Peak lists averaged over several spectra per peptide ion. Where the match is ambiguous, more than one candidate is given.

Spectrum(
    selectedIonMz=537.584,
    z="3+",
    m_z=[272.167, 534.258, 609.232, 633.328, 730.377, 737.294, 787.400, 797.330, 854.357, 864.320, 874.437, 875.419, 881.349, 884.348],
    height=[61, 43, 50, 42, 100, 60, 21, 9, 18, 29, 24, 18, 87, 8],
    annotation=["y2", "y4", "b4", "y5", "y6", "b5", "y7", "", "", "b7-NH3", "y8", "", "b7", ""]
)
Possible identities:
#1 RC(cam)YEQSGPVFDPR - 99%
Molecular formula: C69H103N21O22S | Backbone bonds with an ion: 7 of 12

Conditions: Sample species: Zea mays. How were the ions fragmented? By CID.